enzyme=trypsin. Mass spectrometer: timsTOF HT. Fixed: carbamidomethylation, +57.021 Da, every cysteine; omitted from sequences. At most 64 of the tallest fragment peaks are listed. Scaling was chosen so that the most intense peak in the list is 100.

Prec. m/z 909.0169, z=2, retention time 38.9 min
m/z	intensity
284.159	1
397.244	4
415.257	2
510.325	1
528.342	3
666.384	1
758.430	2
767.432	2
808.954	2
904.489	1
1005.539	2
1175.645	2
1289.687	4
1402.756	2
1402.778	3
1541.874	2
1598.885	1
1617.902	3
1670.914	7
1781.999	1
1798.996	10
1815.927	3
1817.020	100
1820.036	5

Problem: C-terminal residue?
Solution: It is lysine (K).

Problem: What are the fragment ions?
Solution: y5 (666.384); y6 +T (767.432); y7 +H (904.489); y8 +T (1005.539); y10 +GL (1175.645); y11 +N (1289.687); y12 +L (1402.778); y13^2+ +I (758.430); y14^2+ +T (808.954); b4 (415.257); b5 +L (528.342); b14 (1541.874); b15 +E (1670.914); y14-18 (1598.885); b3-18 (284.159); b4-18 (397.244); b5-18 (510.325); prec (1817.020)

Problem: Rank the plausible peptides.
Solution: SITILNGLTHTYKVEK, near certain

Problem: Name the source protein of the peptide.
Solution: DUF3324 domain-containing protein (D1631_18070, A0A3M7TKL1), residues 21 to 36 (other genes whose proteins hold it: 1).

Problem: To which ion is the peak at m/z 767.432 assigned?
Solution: m/z 767.432 represents y6, namely the last 6 residues (TYKVEK), charge 1+.

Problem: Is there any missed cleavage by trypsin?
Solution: It contains 1, located after K13.

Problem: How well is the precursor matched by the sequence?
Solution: The deviation from the calculated m/z of 909.0120 is +5.4 ppm.